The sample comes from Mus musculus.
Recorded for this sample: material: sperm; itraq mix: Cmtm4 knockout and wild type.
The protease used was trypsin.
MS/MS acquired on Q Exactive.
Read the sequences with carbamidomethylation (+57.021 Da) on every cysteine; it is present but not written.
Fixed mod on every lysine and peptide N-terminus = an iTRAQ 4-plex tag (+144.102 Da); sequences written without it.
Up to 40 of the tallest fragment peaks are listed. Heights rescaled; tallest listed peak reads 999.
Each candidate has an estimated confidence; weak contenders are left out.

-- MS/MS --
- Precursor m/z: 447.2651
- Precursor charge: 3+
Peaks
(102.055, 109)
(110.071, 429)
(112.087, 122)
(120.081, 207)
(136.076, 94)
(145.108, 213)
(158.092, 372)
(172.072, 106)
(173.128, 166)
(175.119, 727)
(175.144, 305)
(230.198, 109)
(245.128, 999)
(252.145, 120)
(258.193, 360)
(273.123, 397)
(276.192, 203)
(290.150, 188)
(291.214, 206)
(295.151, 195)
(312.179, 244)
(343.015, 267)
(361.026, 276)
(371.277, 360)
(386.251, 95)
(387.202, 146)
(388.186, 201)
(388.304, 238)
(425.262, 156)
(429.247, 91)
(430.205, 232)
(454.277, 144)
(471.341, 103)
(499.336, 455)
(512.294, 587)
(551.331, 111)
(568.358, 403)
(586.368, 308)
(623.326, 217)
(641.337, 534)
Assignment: LLQSLESLHR
Probability: 0.99
Next best: n/a
Elemental formula: C56[13C]3H102N17[15N]O17
Calculated mass: 1338.7741 Da
Precursor mass error: -0.5 ppm
Bonds covered: 9 of 9
Protein: Oxysterol-binding protein (Osbpl7, A2A716)
Protein positions: 209-218
Taxon: Mus musculus
Precursor neutral mass: 1338.773 Da
Residues whose order the peaks leave open: none
Fragment assignments:
immonium E	102.055
immonium H	110.071
immonium R-NH3	112.087
cleaved tag	145.108
y_1-NH3	158.092
y_1	175.119
a_1	230.198
b_1	258.193
y_2-NH3	295.151
y_2	312.179
b_2	371.277
y_3	425.262
a_3	471.341
b_3	499.336
y_4	512.294
b_4-H2O	568.358
b_4	586.368
y_5-H2O	623.326
y_5	641.337